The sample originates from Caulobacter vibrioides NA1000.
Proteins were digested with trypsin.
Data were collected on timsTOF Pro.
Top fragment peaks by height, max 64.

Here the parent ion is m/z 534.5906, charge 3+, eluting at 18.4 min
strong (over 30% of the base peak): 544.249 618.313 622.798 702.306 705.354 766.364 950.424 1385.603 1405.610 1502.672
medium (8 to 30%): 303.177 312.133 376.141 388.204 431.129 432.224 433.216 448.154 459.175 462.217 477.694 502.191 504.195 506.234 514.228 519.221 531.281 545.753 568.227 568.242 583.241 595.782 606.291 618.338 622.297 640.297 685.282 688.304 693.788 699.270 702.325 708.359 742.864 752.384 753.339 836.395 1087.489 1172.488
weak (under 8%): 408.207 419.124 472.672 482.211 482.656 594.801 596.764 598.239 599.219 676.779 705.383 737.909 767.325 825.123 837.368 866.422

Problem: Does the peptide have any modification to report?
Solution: Yes. Modification list: carbamidomethylation on C3.

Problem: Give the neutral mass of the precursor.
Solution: 1600.750 Da. Working: subtract the proton mass 1.00728 from the m/z, then multiply by 3.

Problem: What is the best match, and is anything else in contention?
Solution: VVC[Carbamidomethyl]GVHNMSSVEAGR, probability 99%

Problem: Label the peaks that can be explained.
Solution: 303.177 [y3 +AGR]; 432.224 [y4 +E]; 531.281 [y5 +V]; 618.313 [y6 +S]; 705.354 [y7 +S]; 836.395 [y8 +M]; 950.424 [y9 +N]; 1087.489 [y10 +H]; 544.249 [y10 2+]; 622.297 [y12 2+ +GV]; 702.306 [y13 2+ +C[Carbamidomethyl]]; 1502.672 [y14 +V]; 766.364 [b7]; 1385.603 [y13-H2O]; 693.788 [y13-NH3 2+]

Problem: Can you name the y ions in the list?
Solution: y3, y4, y5, y6, y7, y8, y9, y10, y12, y13 and y14.

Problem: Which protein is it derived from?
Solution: Acid phosphatase (CCNA_00363, A0A0H3C548), residues 190 to 204.